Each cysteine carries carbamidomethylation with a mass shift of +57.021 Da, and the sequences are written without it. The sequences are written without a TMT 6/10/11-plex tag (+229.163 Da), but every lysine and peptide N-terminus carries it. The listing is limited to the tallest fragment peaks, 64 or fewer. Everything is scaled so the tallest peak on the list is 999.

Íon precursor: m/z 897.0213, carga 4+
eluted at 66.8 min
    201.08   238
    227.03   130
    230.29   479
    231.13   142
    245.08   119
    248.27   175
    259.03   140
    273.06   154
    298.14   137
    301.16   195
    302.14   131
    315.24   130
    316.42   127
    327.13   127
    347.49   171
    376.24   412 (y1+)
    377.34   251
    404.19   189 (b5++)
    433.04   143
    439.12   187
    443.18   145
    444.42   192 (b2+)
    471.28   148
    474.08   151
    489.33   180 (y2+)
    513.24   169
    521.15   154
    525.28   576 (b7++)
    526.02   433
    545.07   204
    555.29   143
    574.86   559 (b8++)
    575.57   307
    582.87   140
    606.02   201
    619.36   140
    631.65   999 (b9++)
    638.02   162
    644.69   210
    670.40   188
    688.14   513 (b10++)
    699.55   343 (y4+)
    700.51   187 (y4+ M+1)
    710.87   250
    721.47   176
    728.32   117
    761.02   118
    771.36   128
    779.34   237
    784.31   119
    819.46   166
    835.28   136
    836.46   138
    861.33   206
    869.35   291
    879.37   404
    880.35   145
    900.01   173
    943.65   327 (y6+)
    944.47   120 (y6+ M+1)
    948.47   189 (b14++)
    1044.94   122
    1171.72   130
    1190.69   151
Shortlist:
* VDIHLLEVLLYVEEFDASLLTPFPLLK, high
Elemental formula: C167[13C]8H276N32[15N]2O45
Calculated monoisotopic mass: 3584.0563 Da
Error: -0.1 ppm
Share of listed intensity explained: 34%
Observed mass: 3584.056 Da
Order not shown by the fragments: V1-D2, I3-L5, L6-E7, Y11-E14, F15-T21, P22-F23, P24-L25

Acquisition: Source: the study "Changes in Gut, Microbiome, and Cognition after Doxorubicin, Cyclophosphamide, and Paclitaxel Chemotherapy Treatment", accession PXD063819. Derived from Mus musculus. Mice were treated with chemotherapy (doxorubicin, cyclophosphamide and paclitaxel) to relate intestinal inflammation, gut microbiome changes and cognitive changes. Proteins were quantified in one TMT multiplex combining treated and control samples, split into basic-pH super-fractions. Peptides were produced with trypsin as the protease. The experiment used Orbitrap Eclipse as its mass spectrometer. Low-resolution MS/MS; allow 0.5 m/z on fragment masses.